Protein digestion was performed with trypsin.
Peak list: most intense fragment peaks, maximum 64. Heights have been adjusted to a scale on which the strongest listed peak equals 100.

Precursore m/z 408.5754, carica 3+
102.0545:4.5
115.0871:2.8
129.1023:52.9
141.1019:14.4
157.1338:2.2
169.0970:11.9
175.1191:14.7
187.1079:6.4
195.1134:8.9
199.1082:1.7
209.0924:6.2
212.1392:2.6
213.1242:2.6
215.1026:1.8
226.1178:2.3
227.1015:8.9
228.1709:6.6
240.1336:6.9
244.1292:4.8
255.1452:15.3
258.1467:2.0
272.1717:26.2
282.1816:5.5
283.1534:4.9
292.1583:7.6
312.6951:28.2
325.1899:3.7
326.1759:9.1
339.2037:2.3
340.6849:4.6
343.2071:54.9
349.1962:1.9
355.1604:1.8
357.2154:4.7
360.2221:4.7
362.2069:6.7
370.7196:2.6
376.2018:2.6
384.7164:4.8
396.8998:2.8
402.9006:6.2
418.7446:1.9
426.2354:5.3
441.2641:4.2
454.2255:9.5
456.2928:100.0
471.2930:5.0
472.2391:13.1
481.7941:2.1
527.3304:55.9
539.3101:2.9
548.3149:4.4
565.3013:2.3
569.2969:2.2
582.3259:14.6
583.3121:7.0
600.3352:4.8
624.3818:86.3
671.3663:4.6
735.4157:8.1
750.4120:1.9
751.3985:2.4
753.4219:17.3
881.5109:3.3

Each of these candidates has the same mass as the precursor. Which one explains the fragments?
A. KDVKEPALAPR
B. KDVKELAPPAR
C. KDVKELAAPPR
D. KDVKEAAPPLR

Pick A, KDVKEPALAPR. Matched ions (b and y): 15 for A, 12 for B, 12 for C and 11 for D.

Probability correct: 0.99
Marked peaks:
mz,ion
102.0545,immonium E
141.1019,int. PA-CO
169.0970,int. PA
175.1191,y1
187.1079,int. DV-CO
215.1026,int. DV
226.1178,b2-H2O
227.1015,b2-NH3
228.1709,int. VK
240.1336,int. KE-H2O
244.1292,b2
255.1452,y2-NH3
258.1467,int. KE
272.1717,y2
282.1816,int. PAL
292.1583,b5-NH3 2+
312.6951,y6 2+
325.1899,b3-H2O
339.2037,int. VKE-H2O
340.6849,b6-NH3 2+
343.2071,y3
349.1962,b6 2+
357.2154,int. VKE
376.2018,b7-NH3 2+
384.7164,b7 2+
402.9006,precursor-NH3 3+
426.2354,int. KEPA
456.2928,y4
471.2930,b4
472.2391,int. DVKE
481.7941,y9-H2O 2+
527.3304,y5
539.3101,y10-H2O 2+
548.3149,y10 2+
582.3259,b5-H2O
583.3121,b5-NH3
600.3352,b5
624.3818,y6
735.4157,y7-H2O
750.4120,b7-H2O
751.3985,b7-NH3
753.4219,y7
881.5109,b8